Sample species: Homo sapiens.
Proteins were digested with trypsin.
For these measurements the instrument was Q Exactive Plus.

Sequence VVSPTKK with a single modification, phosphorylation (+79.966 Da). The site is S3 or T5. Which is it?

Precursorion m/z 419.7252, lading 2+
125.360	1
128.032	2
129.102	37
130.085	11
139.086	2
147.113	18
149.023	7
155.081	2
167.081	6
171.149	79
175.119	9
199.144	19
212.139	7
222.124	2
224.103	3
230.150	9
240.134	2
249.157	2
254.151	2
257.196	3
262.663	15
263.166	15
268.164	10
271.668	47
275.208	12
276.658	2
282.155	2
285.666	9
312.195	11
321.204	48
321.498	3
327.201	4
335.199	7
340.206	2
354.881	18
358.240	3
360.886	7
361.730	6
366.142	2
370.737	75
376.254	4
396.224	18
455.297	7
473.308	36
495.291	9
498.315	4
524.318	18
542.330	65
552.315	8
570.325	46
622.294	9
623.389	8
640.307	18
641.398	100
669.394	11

The site is S3, that is, VVS[+79.9663]PTKK. Fits S3, not T5: b3 at 366.142, y3 at 376.254 and y4 at 473.308.

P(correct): 99%
Fragment ions:
m/z 129.102: y1-H2O
m/z 130.085: y1-NH3
m/z 147.113: y1
m/z 171.149: a2
m/z 199.144: b2
m/z 212.139: int. TK-H2O
m/z 230.150: int. TK
m/z 257.196: y2-H2O
m/z 268.164: b3-H3PO4
m/z 271.668: y5-H3PO4^2
m/z 275.208: y2
m/z 321.204: y6-H3PO4^2
m/z 327.201: int. PTK
m/z 358.240: y3-H2O
m/z 366.142: b3
m/z 370.737: precursor-H3PO4^2
m/z 376.254: y3
m/z 455.297: y4-H2O
m/z 473.308: y4
m/z 542.330: y5-H3PO4
m/z 622.294: y5-H2O
m/z 640.307: y5
m/z 641.398: y6-H3PO4